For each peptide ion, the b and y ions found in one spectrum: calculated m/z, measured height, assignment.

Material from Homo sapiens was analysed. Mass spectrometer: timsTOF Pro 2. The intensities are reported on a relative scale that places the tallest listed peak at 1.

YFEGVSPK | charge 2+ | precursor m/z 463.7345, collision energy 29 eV
[244.17, 0.328] y2
[311.14, 0.272] b2
[331.20, 0.383] y3
[430.27, 0.575] y4
[487.29, 0.498] y5
[497.20, 0.317] b4
[616.33, 1.000] y6
[763.40, 0.669] y7

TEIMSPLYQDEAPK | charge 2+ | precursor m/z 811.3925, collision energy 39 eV
[231.10, 0.471] b2
[244.17, 0.564] y2
[344.18, 0.866] b3
[444.25, 0.832] y4
[475.22, 0.558] b4
[562.25, 0.610] b5
[659.31, 0.465] b6
[687.33, 0.907] y6
[850.39, 0.360] y7
[935.45, 1.000] b8
[963.48, 0.151] y8
[1060.53, 0.500] y9
[1147.56, 0.860] y10
[1178.54, 0.419] b10
[1278.60, 0.477] y11

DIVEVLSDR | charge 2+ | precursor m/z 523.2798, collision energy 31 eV
[328.19, 0.267] b3
[377.18, 0.301] y3
[457.23, 0.219] b4
[490.26, 0.521] y4
[589.33, 1.000] y5
[718.37, 0.391] y6
[817.44, 0.764] y7

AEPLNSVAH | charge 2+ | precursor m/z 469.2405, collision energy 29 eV
[227.11, 0.511] y2
[413.21, 0.372] y4
[527.26, 1.000] y5
[640.34, 0.631] y6
[737.39, 0.466] y7

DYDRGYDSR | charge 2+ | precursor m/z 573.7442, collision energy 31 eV
[262.15, 1.000] y2
[377.18, 0.359] y3
[394.12, 0.365] b3
[597.26, 0.286] y5
[770.31, 0.092] b6
[868.39, 0.286] y7
[885.34, 0.381] b7
[972.37, 0.187] b8

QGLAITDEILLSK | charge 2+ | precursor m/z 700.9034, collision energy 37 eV
[299.17, 0.558] b3
[370.21, 1.000] b4
[460.31, 0.468] y4
[483.29, 0.805] b5
[702.44, 0.198] y6
[817.47, 0.082] y7
[918.51, 0.393] y8
[1031.60, 0.318] y9
[1102.64, 0.243] y10
[1215.72, 0.131] y11
[1272.74, 0.240] y12

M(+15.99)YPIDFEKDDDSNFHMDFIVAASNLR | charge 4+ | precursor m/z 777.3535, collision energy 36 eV
[311.11, 0.827] b2
[316.18, 0.693] y6(2+)
[489.28, 0.922] y4
[560.32, 0.493] y5
[631.35, 0.589] y6
[636.27, 0.281] b5
[687.35, 0.563] y12(2+)
[730.42, 0.346] y7
[783.34, 0.498] b6
[793.82, 0.394] b13(2+)
[843.50, 0.368] y8
[912.38, 0.520] b7
[990.57, 0.584] y9
[1033.97, 0.545] y18(2+)
[1058.92, 1.000] b17(2+)
[1105.60, 0.242] y10
[1132.45, 0.680] b18(2+)
[1188.99, 0.684] b19(2+)

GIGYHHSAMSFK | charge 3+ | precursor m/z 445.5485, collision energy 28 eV
[294.18, 0.436] y2
[381.21, 0.835] y3
[472.72, 0.575] y8(2+)
[512.25, 0.627] y4
[582.77, 0.708] y10(2+)
[583.29, 0.771] y5
[670.32, 1.000] y6
[807.38, 0.840] y7
[944.44, 0.553] y8

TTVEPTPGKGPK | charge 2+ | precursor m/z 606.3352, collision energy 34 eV
[302.17, 0.322] b3
[431.21, 1.000] b4
[486.30, 0.644] y5
[583.36, 0.391] y6
[629.31, 0.502] b6
[684.40, 0.412] y7
[781.46, 0.755] y8
[910.50, 0.438] y9
[911.48, 0.700] b9
[1009.57, 0.635] y10

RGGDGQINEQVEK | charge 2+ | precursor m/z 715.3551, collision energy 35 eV
[386.18, 0.827] b4
[746.37, 1.000] y6
[859.45, 0.534] y7
[1044.53, 0.549] y9
[1055.49, 0.631] b10
[1154.55, 0.444] b11

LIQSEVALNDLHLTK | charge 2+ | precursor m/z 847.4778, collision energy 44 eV
[571.31, 0.503] b5
[611.39, 1.000] y5
[670.38, 0.503] b6
[741.41, 0.861] b7
[953.54, 0.285] y8
[1024.58, 0.643] y9
[1123.65, 0.679] y10
[1252.69, 0.621] y11
[1339.72, 0.182] y12
[1467.78, 1.000] y13

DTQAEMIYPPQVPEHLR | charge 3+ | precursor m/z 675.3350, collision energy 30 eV
[326.18, 0.812] y5(2+)
[345.14, 0.588] b3
[416.18, 0.204] b4
[425.26, 0.535] y3
[536.80, 1.000] y9(2+)
[545.22, 0.511] b5
[554.30, 0.116] y4
[618.33, 0.465] y10(2+)
[651.36, 0.309] y5
[674.87, 0.294] y11(2+)
[676.26, 0.213] b6
[740.39, 0.469] y12(2+)
[750.43, 0.371] y6
[789.34, 0.167] b7
[804.91, 0.456] y13(2+)
[840.43, 0.533] y14(2+)
[904.46, 0.235] y15(2+)
[952.41, 0.149] b8
[975.54, 0.134] y8
[1049.46, 0.103] b9
[1072.59, 0.208] y9
[1235.65, 0.136] y10
[1348.74, 0.149] y11

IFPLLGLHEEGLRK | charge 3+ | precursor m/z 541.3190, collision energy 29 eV
[519.79, 0.492] y9(2+)
[576.33, 0.455] y10(2+)
[681.40, 1.000] y12(2+)
[754.93, 0.519] y13(2+)
[868.46, 0.409] y7
[1038.57, 0.292] y9